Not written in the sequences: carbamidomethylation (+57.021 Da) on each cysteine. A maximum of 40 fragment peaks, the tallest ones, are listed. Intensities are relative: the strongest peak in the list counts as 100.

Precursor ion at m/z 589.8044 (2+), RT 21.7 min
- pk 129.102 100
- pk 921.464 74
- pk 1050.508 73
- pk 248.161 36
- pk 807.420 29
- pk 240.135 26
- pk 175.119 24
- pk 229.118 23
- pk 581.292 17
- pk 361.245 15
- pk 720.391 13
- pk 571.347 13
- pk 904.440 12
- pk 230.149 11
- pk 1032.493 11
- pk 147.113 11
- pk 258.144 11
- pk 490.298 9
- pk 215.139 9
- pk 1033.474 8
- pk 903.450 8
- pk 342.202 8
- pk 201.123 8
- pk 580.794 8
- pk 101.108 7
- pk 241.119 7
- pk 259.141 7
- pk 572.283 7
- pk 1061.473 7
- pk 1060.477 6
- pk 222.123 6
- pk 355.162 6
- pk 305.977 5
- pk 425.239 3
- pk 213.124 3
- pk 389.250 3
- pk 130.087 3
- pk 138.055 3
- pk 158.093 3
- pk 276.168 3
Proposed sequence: KENSETTLTR
Confidence: firm
Mods: none; Chemical formula: C47H83N15O20; Calculated monoisotopic mass: 1177.5939 Da; Share of listed intensity explained: 59%; Cleavages seen: 8 of 9; Precursor neutral mass: 1177.594 Da; Order taken from the database: E5-T6
Identified fragments:
101.108	a1
158.093	y1-NH3
175.119	y1
215.139	internal TL
230.149	a2
240.135	b2-H2O
241.119	b2-NH3
258.144	b2
259.141	y2-NH3
276.168	y2
355.162	b3-NH3
389.250	y3
490.298	y4
580.794	parent-H2O++
581.292	parent-NH3++
720.391	y6
807.420	y7
903.450	b8
904.440	y8-NH3
921.464	y8
1032.493	y9-H2O
1033.474	y9-NH3
1050.508	y9

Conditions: Species of origin: Homo sapiens. Experimental condition: run type: fraction series; material: kidney cortex biopsy, pooled; fraction: gel slice 10. Proteolysis was carried out with trypsin. Run on Q Exactive HF.